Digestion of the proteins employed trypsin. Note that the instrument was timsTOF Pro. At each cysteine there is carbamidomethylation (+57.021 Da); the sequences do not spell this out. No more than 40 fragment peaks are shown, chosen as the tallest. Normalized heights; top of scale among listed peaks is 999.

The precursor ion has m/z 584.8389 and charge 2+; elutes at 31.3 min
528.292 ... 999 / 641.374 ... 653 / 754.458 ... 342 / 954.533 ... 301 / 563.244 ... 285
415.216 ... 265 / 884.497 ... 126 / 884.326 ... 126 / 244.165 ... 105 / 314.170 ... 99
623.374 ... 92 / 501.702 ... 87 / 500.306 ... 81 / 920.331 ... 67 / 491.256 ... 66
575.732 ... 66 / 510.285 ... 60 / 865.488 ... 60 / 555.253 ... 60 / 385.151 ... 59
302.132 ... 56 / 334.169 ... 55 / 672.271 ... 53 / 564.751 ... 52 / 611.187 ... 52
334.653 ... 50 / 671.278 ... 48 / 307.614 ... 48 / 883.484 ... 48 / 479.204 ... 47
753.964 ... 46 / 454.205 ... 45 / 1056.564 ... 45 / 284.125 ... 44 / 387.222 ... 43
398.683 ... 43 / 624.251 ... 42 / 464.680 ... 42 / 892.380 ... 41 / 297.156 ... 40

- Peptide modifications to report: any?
  The answer is no.

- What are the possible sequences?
  ITAEIIPANAR
Reliability: 0.99

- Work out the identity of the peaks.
  528.292 y5, 641.374 y6, 754.458 y7, 883.484 y8, 954.533 y9, 415.216 b4, 865.488 y8-H2O, 510.285 b5-H2O, 623.374 b6-H2O, 387.222 a4, 284.125 TAE-H2O internal, 302.132 TAE internal, 314.170 AEI internal

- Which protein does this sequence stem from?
  Cobalt-zinc-cadmium resistance protein czcC (CCNA_02471, A0A0H3CAK6), residues 346 to 356.

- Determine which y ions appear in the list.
  y5, y6, y7, y8 and y9.

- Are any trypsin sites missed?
  Missed sites: 0.